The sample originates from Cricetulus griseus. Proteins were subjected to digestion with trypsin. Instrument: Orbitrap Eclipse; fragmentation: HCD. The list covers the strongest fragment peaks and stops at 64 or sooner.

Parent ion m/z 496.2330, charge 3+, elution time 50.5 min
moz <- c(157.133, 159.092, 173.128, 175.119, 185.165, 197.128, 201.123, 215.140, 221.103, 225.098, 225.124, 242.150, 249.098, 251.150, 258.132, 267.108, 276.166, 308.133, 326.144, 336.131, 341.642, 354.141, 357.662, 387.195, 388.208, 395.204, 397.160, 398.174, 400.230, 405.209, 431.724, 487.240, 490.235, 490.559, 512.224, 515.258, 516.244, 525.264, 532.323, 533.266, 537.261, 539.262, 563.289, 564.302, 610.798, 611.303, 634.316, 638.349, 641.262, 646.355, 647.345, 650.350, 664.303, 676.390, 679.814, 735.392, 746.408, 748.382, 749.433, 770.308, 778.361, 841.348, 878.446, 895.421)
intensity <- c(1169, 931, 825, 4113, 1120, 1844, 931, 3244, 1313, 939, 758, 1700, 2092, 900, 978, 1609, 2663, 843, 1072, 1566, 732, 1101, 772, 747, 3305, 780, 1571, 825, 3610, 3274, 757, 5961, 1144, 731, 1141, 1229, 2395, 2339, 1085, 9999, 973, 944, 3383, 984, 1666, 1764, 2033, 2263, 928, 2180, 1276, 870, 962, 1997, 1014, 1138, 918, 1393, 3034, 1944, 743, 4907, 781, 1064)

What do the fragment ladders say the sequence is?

For precursor m/z 496.2330 and charge 3+: neutral mass 1485.677 Da.

Here is the y series, read from the C-terminus and starting from water plus a proton (19.018):
y1 175.119: +156.101 = R
y2 276.166: +101.047 = T
y3 405.209: +129.043 = E
y4 533.266: +128.057 = Q
y5 646.355: +113.089 = L/I
Difference between MH+ and the last y ion: 840.33 = a gap, left open

b series, N-terminal residue first, counted from a proton (1.007):
b? 326.144: +325.137 = a gap, left open
b? 512.224: +186.080 = W
b? 641.262: +129.038 = E
b? 770.308: +129.046 = E
b? 841.348: +71.040 = A

Partial sequence: [gap 325.137]WEEALQETR. L stands for leucine or isoleucine, which have the same mass.

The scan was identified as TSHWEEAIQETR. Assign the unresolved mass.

- TSH: calculated 325.139, observed 325.137
The peptide's calculated mass is 1485.685 Da.

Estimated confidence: 99%
Labelled peaks:
ion	m/z
imm. W	159.092
y1	175.119
y4-H2O++	258.132
y2	276.166
b3-H2O	308.133
b3	326.144
y3-H2O	387.195
y3	405.209
p-H2O+++	490.235
p-NH3+++	490.559
b4	512.224
y4-H2O	515.258
y4-NH3	516.244
y4	533.266
b5	641.262
y5	646.355
b6	770.308
b7	841.348